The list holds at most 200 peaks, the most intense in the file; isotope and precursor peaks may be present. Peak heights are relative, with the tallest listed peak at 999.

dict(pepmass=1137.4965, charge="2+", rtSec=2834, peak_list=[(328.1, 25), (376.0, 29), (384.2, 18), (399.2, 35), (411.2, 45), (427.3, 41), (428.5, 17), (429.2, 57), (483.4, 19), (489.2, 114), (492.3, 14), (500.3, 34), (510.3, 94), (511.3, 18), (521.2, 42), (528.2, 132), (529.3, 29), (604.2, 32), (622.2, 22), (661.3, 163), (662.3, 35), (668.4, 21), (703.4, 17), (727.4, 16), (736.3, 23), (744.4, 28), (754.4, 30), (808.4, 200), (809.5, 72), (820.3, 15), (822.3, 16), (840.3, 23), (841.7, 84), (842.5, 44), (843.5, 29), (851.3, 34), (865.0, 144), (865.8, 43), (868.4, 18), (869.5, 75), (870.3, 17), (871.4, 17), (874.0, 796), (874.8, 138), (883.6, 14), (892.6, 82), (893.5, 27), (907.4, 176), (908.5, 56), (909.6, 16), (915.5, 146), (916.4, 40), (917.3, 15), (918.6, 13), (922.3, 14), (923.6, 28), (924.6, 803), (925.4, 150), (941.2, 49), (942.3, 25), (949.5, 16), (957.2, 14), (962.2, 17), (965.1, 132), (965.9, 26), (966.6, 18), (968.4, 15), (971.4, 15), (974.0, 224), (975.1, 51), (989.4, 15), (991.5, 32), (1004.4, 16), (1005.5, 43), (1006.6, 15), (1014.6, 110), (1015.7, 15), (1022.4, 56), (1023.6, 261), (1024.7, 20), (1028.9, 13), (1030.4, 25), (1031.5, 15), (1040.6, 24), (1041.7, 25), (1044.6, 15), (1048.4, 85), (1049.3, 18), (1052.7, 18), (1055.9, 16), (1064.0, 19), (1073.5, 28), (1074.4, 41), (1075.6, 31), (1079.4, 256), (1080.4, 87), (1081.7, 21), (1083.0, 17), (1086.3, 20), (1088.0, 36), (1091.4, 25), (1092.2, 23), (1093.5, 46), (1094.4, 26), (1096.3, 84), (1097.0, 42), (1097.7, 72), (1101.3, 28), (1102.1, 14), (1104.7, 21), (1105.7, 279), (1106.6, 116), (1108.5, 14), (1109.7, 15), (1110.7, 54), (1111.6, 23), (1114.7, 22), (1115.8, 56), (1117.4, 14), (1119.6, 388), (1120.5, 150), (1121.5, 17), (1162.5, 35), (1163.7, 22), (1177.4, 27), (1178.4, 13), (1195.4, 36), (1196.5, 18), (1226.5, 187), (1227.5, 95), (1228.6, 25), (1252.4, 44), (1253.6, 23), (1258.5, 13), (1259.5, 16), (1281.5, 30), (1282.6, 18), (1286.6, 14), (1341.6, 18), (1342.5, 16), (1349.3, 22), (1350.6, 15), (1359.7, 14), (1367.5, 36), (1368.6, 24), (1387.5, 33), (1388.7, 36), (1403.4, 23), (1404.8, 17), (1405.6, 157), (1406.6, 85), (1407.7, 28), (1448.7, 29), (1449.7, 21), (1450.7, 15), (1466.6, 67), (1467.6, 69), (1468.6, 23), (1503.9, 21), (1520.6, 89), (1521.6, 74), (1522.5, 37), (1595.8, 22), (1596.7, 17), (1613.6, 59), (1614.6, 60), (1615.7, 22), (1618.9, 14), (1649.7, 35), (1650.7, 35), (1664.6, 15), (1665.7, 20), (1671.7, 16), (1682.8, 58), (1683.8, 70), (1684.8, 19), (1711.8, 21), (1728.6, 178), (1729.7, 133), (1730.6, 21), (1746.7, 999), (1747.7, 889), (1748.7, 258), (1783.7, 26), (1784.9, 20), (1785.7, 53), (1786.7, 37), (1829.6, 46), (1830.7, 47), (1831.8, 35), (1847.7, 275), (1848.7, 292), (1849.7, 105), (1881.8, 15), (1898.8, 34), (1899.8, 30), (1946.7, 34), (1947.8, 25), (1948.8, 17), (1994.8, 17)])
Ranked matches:
- VEVVTPEDYM[Dioxidation]GDVM[Oxidation]GDLNSR	90%
Monoisotopic mass: 2272.9828 Da; Cleavages seen: 15 of 19; From protein: Elongation factor G (fusA, Q18CF4); Observed mass: 2272.978 Da
Assignments:
328.1: b3
399.2: a4
427.3: b4
489.2: y4
500.3: a5
510.3: b5-H2O
511.3: b5-H2O iso1
528.2: b5
529.3: b5 iso1
604.2: y5
661.3: y6
662.3: y6 iso1
736.3: b7-H2O
754.4: b7
808.4: y7
809.5: y7 iso1
865.0: y15-H2O++
869.5: b8
870.3: b8 iso1
874.0: y15++
907.4: y8
908.5: y8 iso1
915.5: y16-H2O++
924.6: y16++
965.1: y17-H2O++
974.0: y17++
1014.6: y18-H2O++ or b9-H2O
1022.4: y9
1023.6: y18++
1079.4: y10
1080.4: y10 iso1
1177.4: b10-H2O
1178.4: b10-H2O iso1
1195.4: b10
1196.5: b10 iso1
1367.5: b12
1368.6: b12 iso1
1387.5: y12-H2O
1405.6: y12
1406.6: y12 iso1
1466.6: b13
1467.6: b13 iso1
1520.6: y13
1521.6: y13 iso1
1613.6: b14
1614.6: b14 iso1
1649.7: y14
1650.7: y14 iso1
1728.6: y15-H2O
1746.7: y15
1747.7: y15 iso1
1785.7: b16
1786.7: b16 iso1
1829.6: y16-H2O
1847.7: y16
1848.7: y16 iso1
1898.8: b17
1899.8: b17 iso1
1946.7: y17
1947.8: y17 iso1

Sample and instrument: organism=Clostridioides difficile 630. Sample details: strain: 630Δerm; material: cells; extract: cytosolic protein fraction; medium: brain heart infusion (BHI) complex medium; time: early stationary phase; internal standard: 15N-labelled cells grown on 15N-CDCM. The digest was prepared with trypsin. Instrument = LTQ Orbitrap Velos; fragmentation = CID. Expect fragment mass errors of up to 0.5 m/z.